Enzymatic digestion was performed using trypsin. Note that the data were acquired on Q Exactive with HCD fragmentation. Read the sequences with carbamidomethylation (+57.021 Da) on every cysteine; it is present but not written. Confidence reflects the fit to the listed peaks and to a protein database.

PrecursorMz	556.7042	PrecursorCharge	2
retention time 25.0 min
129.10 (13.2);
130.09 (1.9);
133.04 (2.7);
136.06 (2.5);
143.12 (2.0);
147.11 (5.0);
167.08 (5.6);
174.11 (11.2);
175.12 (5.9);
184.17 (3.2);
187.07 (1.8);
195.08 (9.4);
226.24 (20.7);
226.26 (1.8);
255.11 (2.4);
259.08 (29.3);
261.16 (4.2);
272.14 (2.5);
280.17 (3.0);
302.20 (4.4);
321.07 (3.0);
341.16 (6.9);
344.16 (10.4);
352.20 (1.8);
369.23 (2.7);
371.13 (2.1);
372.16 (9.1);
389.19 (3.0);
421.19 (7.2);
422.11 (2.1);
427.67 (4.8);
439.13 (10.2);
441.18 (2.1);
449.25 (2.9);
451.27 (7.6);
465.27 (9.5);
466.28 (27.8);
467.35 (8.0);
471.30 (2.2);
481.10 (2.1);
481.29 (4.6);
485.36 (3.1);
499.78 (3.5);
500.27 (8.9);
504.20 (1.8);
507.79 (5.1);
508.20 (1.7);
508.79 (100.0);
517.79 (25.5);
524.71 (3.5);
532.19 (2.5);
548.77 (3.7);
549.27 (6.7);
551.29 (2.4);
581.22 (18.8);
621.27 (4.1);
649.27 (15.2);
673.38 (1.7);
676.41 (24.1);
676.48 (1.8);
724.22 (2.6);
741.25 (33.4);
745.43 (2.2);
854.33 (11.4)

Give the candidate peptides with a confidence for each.
(-17.03)-QM(+15.99)ICCCNK
Posterior probability: 0.99

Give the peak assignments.
741.25 is y5+ | 259.08 is b2+ | 581.22 is y4+ | 129.10 is y1-H2O+ | 854.33 is y6+ | 344.16 is a3+ | 195.08 is b2-CH4SO+ | 372.16 is b3+ | 421.19 is y3+ | 147.11 is y1+ | 427.67 is y6++ | 261.16 is y2+ | 524.71 is parent-CH4SO++ | 133.04 is C(cam) immonium | 724.22 is y5-NH3+ | 532.19 is b4+ | 371.13 is y5++ | 481.10 is int CCC | 130.09 is y1-NH3+ | 504.20 is a4+

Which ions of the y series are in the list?
y1, y2, y3, y4, y5 and y6.

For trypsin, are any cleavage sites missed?
None were missed.

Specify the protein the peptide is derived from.
Elongation factor 1-alpha 1 (A1, P0DH99), residues 147 to 154; the same sequence is also encoded elsewhere (other genes: 2).